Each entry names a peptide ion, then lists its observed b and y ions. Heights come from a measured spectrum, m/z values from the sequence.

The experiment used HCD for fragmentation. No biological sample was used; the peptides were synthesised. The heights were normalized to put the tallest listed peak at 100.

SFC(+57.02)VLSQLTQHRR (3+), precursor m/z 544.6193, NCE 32
699.375  100 <y_11++>
619.360  43 <y_10++>
569.826  41 <y_9++>
513.284  15 <y_8++>
235.108  7 <b_2>
175.119  6 <y_1>
395.138  4 <b_3>
469.768  2 <y_7++>

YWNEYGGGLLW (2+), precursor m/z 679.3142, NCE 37
205.097  100 <y_1>
318.181  35 <y_2>
350.150  29 <b_2>
464.193  16 <b_3>
593.235  12 <b_4>
927.363  9 <b_8>

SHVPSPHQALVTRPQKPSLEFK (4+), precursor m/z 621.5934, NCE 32
225.098  100 <b_2>
324.167  61 <b_3>
720.736  43 <y_19+++>
659.374  33 <y_17+++>
807.472  31 <y_14++>
871.502  26 <y_15++>
294.181  26 <y_2>
753.758  22 <y_20+++>
715.412  20 <y_12++>
771.954  14 <y_13++>
147.113  12 <y_1>
627.023  12 <y_16+++>
435.714  9 <b_8++>
940.031  7 <y_16++>
371.685  7 <b_7++>
988.557  6 <y_17++>
471.233  6 <b_9++>
688.385  6 <y_18+++>
508.251  5 <b_5>
742.363  4 <b_7>
1032.073  4 <y_18++>
665.878  3 <y_11++>
605.304  3 <b_6>
423.224  2 <y_3>
527.775  2 <b_10++>
799.445  2 <y_21+++>
1073.599  2 <y_9>
577.309  2 <b_11++>
1330.748  1 <y_11>
931.013  1 <b_17++>
421.219  1 <b_4>
623.340  1 <y_5>
537.303  1 <y_9++>

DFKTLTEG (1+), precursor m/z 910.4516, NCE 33
492.245  100 <b_4>
391.198  51 <b_3>
605.329  39 <b_5>
648.356  29 <y_6>
706.377  19 <b_6>
795.425  16 <y_7>
835.420  15 <b_7>
306.130  15 <y_3>
263.103  10 <b_2>
520.261  6 <y_5>
419.214  4 <y_4>
205.082  3 <y_2>

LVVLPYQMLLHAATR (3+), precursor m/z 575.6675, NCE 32
650.845  100 <y_11++>
213.160  54 <b_2>
312.228  24 <b_3>
707.387  21 <y_12++>
555.300  20 <y_5>
668.384  18 <y_6>
912.508  17 <y_8>
1040.567  14 <y_9>
781.468  14 <y_7>
602.319  13 <y_10++>
418.241  10 <y_4>
1300.683  8 <y_11>
520.787  8 <y_9++>
756.921  6 <y_13++>
1203.630  5 <y_10>
347.204  4 <y_3>
278.154  3 <y_5++>
175.119  3 <y_1>
456.758  2 <y_8++>
276.167  2 <y_2>
425.312  1 <b_4>
391.238  1 <y_7++>
806.456  1 <y_14++>
944.527  1 <b_8>
334.696  1 <y_6++>

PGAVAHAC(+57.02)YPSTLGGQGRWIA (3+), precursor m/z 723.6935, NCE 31
844.442  100 <y_8>
927.414  41 <b_9>
787.421  25 <y_7>
957.526  23 <y_9>
464.211  17 <b_9++>
382.679  16 <b_8++>
602.341  14 <y_5>
764.351  14 <b_8>
1242.659  10 <y_12>
1058.574  10 <y_10>
604.320  10 <b_7>
512.737  9 <b_10++>
533.283  9 <b_6>
556.253  7 <b_11++>
226.119  7 <b_3>
1212.547  7 <b_12>
1145.606  7 <y_11>
983.971  6 <b_19++>
730.399  6 <y_6>
890.931  5 <b_18++>
621.833  5 <y_12++>
606.777  5 <b_12++>
155.081  5 <b_2>
325.187  5 <b_4>
396.224  4 <b_5>
1111.499  4 <b_11>
1040.513  3 <b_20++>
267.145  3 <b_6++>
302.664  3 <b_7++>
703.365  3 <y_13++>
203.139  2 <y_2>
691.830  1 <b_14++>
922.947  1 <y_17++>
394.214  1 <y_7++>
663.319  1 <b_13++>
1036.510  1 <y_20++>
1007.999  1 <y_19++>
479.267  1 <y_9++>

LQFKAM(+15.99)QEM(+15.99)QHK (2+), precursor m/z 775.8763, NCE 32
242.150  100 <b_2>
1034.439  34 <y_8>
655.305  33 <y_10++>
389.218  27 <b_3>
284.172  24 <y_2>
1309.603  18 <y_10>
588.350  17 <b_5>
1162.534  14 <y_9>
963.402  13 <y_7>
702.824  12 <b_11++>
147.113  12 <y_1>
559.266  11 <y_4>
1267.581  10 <b_10>
688.308  8 <y_5>

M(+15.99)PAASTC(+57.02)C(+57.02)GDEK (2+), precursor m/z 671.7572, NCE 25
1027.382  100 <y_9>
956.345  94 <y_8>
245.095  67 <b_2>
1098.419  51 <y_10>
316.133  48 <b_3>
387.170  41 <b_4>
869.313  31 <y_7>
608.234  29 <y_5>
276.155  29 <y_2>
598.240  28 <y_11++>
768.265  22 <y_6>
1067.359  19 <b_10>
549.713  15 <y_10++>
1195.472  15 <y_11>
147.113  12 <y_1>
474.202  12 <b_5>
448.204  10 <y_4>
435.160  6 <y_7++>

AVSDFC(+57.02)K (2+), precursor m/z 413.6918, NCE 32
307.143  100 <y_2>
656.271  100 <y_5>
454.212  62 <y_3>
171.113  41 <b_2>
569.239  28 <y_4>
147.113  16 <y_1>
755.339  3 <y_6>
258.145  3 <b_3>
328.639  1 <y_5++>
285.123  1 <y_4++>

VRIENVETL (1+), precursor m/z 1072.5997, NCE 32
840.457  100 <b_7>
498.303  78 <b_4>
612.346  24 <b_5>
941.505  21 <b_8>
256.177  21 <b_2>
711.415  15 <b_6>